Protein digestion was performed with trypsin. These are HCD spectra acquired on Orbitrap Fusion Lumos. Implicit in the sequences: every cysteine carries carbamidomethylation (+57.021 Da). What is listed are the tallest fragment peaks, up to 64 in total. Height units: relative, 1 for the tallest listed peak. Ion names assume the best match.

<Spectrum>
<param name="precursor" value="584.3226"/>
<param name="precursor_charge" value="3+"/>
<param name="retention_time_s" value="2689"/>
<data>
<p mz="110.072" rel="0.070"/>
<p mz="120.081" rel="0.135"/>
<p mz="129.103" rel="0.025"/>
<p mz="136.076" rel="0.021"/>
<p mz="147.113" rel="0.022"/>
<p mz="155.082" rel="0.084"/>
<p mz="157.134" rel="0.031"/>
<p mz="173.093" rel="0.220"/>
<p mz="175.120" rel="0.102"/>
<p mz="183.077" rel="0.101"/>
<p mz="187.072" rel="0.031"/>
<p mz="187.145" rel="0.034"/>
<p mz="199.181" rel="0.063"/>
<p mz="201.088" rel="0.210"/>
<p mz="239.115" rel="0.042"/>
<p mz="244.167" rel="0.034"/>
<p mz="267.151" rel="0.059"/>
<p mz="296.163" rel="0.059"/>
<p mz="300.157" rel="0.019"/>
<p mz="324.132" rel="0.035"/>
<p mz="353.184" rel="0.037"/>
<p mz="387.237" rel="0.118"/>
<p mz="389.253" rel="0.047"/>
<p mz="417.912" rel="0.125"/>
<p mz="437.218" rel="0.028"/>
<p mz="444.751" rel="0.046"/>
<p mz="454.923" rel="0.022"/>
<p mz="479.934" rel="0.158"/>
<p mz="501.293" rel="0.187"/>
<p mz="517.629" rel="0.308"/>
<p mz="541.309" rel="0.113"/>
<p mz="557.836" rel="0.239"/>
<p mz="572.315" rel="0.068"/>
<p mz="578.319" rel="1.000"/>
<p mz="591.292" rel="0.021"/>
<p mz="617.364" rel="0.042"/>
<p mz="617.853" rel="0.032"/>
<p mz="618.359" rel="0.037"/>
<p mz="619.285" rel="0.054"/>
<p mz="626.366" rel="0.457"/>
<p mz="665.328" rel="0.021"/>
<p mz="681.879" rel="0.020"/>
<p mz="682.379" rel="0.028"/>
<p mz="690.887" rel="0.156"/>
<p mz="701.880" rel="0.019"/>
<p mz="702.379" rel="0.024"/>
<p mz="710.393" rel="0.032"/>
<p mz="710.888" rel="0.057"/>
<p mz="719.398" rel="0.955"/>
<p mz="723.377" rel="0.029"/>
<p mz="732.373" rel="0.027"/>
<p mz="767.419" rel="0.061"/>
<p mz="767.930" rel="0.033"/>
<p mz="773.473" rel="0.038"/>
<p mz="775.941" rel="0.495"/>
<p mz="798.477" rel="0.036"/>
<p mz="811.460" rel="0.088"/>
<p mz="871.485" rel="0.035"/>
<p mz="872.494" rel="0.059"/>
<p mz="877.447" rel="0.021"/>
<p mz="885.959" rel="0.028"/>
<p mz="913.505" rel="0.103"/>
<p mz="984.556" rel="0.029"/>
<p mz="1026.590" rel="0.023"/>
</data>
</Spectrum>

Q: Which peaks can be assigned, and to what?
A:
175.120 → y1+
389.253 → y3+
617.364 → y5+
773.473 → y6+
387.237 → y6++
444.751 → y7++
501.293 → y8++
557.836 → y9++
626.366 → y10++
690.887 → y11++
719.398 → y12++
479.934 → y12+++
775.941 → y13++
517.629 → y13+++
811.460 → y14++
541.309 → y14+++
201.088 → b2+
984.556 → y8-NH3+
617.853 → y10-NH3++
681.879 → y11-H2O++
682.379 → y11-NH3++
710.393 → y12-H2O++
710.888 → y12-NH3++
183.077 → b2-H2O+
296.163 → b3-H2O+
353.184 → b4-H2O+
619.285 → b6-H2O+
723.377 → b13-H2O++
173.093 → a2+
578.319 → precursor-H2O+++
187.072 → internal GE
300.157 → internal LGE
324.132 → internal GEH
437.218 → internal LGEH
110.072 → imm. H
618.359 → y10-NH3++ iso1

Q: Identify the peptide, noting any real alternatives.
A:
#1 EALGEHILDRVETIR | 0.99